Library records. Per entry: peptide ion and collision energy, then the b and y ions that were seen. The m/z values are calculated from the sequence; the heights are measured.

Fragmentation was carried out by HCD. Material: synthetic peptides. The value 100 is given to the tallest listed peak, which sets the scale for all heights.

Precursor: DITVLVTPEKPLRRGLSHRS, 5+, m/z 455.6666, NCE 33
106.050; 5 = y(1)
229.118; 11 = b(2)
330.166; 6 = b(3)
406.728; 2 = y(7)++
429.234; 6 = b(4)
436.265; 23 = y(11)+++
479.280; 6 = y(12)+++
511.630; 100 = y(13)+++
542.318; 3 = b(5)
545.313; 65 = y(14)+++
578.336; 50 = y(15)+++
589.847; 4 = y(10)++
616.031; 88 = y(16)+++
649.053; 3 = y(17)+++
653.884; 4 = b(12)++
653.894; 4 = y(11)++
656.347; 2 = y(6)
718.416; 1 = y(12)++
766.942; 15 = y(13)++
817.466; 7 = y(14)++
867.000; 1 = y(15)++

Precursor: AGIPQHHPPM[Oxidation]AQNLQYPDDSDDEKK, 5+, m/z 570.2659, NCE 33
129.066; 4 = b(2)
147.113; 11 = y(1)
202.629; 1 = y(3)++
242.150; 10 = b(3)
260.142; 1 = y(4)++
275.208; 13 = y(2)
350.152; 10 = y(9)+++
361.172; 3 = y(6)++
361.512; 3 = b(10)+++
371.193; 1 = b(7)++
385.191; 1 = b(11)+++
404.250; 7 = y(3)
404.507; 2 = y(10)+++
418.685; 3 = y(7)++
427.877; 3 = b(12)+++
465.891; 3 = b(13)+++
467.261; 1 = b(5)
468.246; 1 = b(9)++
476.199; 4 = y(8)++
503.586; 2 = b(14)+++
519.277; 9 = y(4)
524.725; 100 = y(9)++
541.764; 10 = b(10)++
546.272; 4 = b(15)+++
577.282; 18 = b(11)++
604.320; 3 = b(6)
606.257; 30 = y(10)++
634.304; 17 = y(5)
641.311; 28 = b(12)++
698.333; 84 = b(13)++
721.336; 12 = y(6)
741.379; 16 = b(7)
754.875; 18 = b(14)++
818.904; 7 = b(15)++
836.363; 14 = y(7)
951.390; 20 = y(8)
1048.443; 28 = y(9)
1211.506; 2 = y(10)

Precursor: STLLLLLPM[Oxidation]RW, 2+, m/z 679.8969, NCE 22
189.087; 2 = b(2)
205.097; 2 = y(1)
302.171; 14 = b(3)
359.689; 1 = y(5)++
361.198; 2 = y(2)
415.255; 26 = b(4)
472.773; 1 = y(7)++
508.234; 1 = y(3)
528.339; 28 = b(5)
577.852; 3 = b(10)++
585.857; 3 = y(9)++
605.286; 100 = y(4)
636.381; 1 = y(10)++
641.423; 34 = b(6)
718.370; 41 = y(5)
754.507; 20 = b(7)
831.455; 35 = y(6)
851.560; 1 = b(8)
944.539; 17 = y(7)
998.595; 1 = b(9)
1057.623; 5 = y(8)
1154.697; 1 = b(10)
1170.707; 1 = y(9)

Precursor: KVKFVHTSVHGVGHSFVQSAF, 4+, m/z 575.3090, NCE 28
166.086; 100 = y(1)
228.171; 3 = b(2)
237.123; 13 = y(2)
324.155; 2 = y(3)
356.266; 2 = b(3)
370.234; 1 = b(6)++
388.561; 1 = b(10)+++
420.758; 2 = b(7)++
464.274; 2 = b(8)++
505.284; 5 = b(14)+++
513.808; 4 = b(9)++
534.295; 16 = b(15)+++
582.338; 4 = b(10)++
583.318; 22 = b(16)+++
610.849; 2 = b(11)++
616.341; 34 = b(17)+++
659.027; 43 = b(18)+++
660.383; 2 = b(12)++
688.038; 22 = b(19)+++
688.893; 2 = b(13)++
711.717; 5 = b(20)+++
724.045; 2 = y(20)+++
757.423; 5 = b(14)++
800.939; 4 = b(15)++
874.473; 9 = b(16)++
924.007; 16 = b(17)++

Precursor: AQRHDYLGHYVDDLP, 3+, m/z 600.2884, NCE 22
116.071; 50 = y(1)
229.155; 1 = y(2)
386.180; 1 = b(6)++
493.263; 1 = b(4)
539.763; 1 = b(9)++
608.290; 1 = b(5)
621.294; 2 = b(10)++
670.828; 3 = b(11)++
728.342; 3 = b(12)++
785.855; 58 = b(13)++
842.397; 100 = b(14)++
884.437; 1 = b(7)
1078.518; 1 = b(9)

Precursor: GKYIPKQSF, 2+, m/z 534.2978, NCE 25
166.086; 11 = y(1)
186.124; 78 = b(2)
253.118; 17 = y(2)
303.666; 1 = y(5)++
349.187; 32 = b(3)
381.177; 7 = y(3)
408.242; 3 = b(7)++
441.740; 1 = y(7)++
451.758; 10 = b(8)++
462.271; 62 = b(4)
505.787; 3 = y(8)++
509.272; 4 = y(4)
559.324; 2 = b(5)
606.325; 100 = y(5)
687.419; 3 = b(6)
719.409; 17 = y(6)
815.477; 4 = b(7)
882.472; 26 = y(7)
902.509; 3 = b(8)

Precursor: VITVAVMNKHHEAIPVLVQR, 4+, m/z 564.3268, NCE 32
175.119; 15 = y(1)
201.627; 4 = y(3)++
213.160; 33 = b(2)
258.169; 7 = y(4)++
303.178; 25 = y(2)
314.207; 9 = b(3)
356.229; 47 = y(6)++
402.246; 62 = y(3)
413.276; 2 = b(4)
484.313; 4 = b(5)
515.330; 100 = y(4)
581.341; 4 = y(10)++
583.381; 2 = b(6)
590.998; 2 = y(15)+++
614.398; 20 = y(5)
614.677; 7 = y(16)+++
647.700; 5 = y(17)+++
649.870; 3 = y(11)++
680.364; 7 = b(12)++
681.382; 33 = y(18)+++
711.451; 66 = y(6)
715.882; 32 = b(13)++
719.077; 4 = y(19)+++
770.939; 3 = y(13)++
772.424; 67 = b(14)++
820.951; 5 = b(15)++
824.535; 3 = y(7)
836.459; 9 = y(14)++
870.485; 16 = b(16)++
885.993; 8 = y(15)++
895.572; 5 = y(8)
921.512; 19 = y(16)++
927.027; 3 = b(17)++
1024.615; 3 = y(9)
1161.674; 2 = y(10)
1298.733; 1 = y(11)

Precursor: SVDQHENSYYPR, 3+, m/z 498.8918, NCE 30
136.589; 1 = y(2)++
175.119; 6 = y(1)
187.108; 22 = b(2)
218.121; 1 = y(3)++
272.172; 25 = y(2)
284.130; 1 = b(5)++
299.653; 1 = y(4)++
302.135; 2 = b(3)
405.672; 1 = b(7)++
435.235; 18 = y(3)
449.188; 1 = b(8)++
533.241; 34 = y(8)++
597.270; 7 = y(9)++
598.298; 11 = y(4)
654.784; 100 = y(10)++
685.330; 8 = y(5)
696.295; 2 = b(6)
704.318; 6 = y(11)++
799.373; 9 = y(6)
810.338; 2 = b(7)
897.370; 2 = b(8)
928.416; 10 = y(7)
1065.475; 4 = y(8)

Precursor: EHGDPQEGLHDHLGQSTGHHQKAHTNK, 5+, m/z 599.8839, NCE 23
267.109; 100 = b(2)
332.638; 40 = b(6)++
362.203; 13 = y(3)
439.157; 68 = b(4)
451.525; 15 = b(12)+++
482.260; 65 = y(8)++
489.220; 29 = b(13)+++
508.227; 26 = b(14)+++
510.922; 28 = y(14)+++
548.617; 73 = y(15)+++
550.913; 80 = b(15)+++
608.255; 22 = b(11)++
629.824; 21 = y(11)++
673.340; 72 = y(12)++
676.784; 98 = b(12)++
678.332; 95 = y(18)+++
735.034; 99 = y(20)+++
737.369; 26 = y(13)++
761.837; 20 = b(14)++
765.880; 55 = y(14)++
778.048; 68 = y(21)+++